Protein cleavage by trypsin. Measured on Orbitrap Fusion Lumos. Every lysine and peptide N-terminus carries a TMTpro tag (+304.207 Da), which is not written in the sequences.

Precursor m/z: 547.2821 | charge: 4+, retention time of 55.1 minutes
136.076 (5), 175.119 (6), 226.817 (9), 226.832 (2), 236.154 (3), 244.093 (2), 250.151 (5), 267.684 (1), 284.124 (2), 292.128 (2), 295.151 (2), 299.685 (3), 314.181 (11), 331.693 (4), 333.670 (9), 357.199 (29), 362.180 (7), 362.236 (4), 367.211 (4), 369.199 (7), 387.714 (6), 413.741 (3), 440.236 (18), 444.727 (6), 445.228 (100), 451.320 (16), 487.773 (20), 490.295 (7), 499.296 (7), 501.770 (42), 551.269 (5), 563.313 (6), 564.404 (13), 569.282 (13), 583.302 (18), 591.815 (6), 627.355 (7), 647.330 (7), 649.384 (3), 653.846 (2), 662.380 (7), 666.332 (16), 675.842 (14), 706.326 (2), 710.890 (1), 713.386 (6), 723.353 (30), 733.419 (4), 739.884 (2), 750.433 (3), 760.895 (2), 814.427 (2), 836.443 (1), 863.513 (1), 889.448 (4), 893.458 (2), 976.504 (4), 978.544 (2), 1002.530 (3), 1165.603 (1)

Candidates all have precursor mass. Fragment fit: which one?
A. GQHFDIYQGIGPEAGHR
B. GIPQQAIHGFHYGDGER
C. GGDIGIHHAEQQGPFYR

Result: A, GQHFDIYQGIGPEAGHR. Matched b and y fragment ions: 24 for A, 2 for B and 2 for C.

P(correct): 0.99
Fragment assignments: 175.119: y1, 369.199: y3, 440.236: y4, 569.282: y5, 666.332: y6, 333.670: y6++, 723.353: y7, 362.180: y7++, 836.443: y8, 893.458: y9, 362.236: b1, 490.295: b2, 627.355: b3, 314.181: b3++, 387.714: b4++, 889.448: b5, 445.228: b5++, 1002.530: b6, 501.770: b6++, 1165.603: b7, 583.302: b7++, 647.330: b8++, 675.842: b9++, 760.895: b11++, 295.151: y2-NH3, 551.269: y5-H2O, 706.326: y7-NH3, 284.124: internal GPE, 292.128: internal YQ, 136.076: immonium Y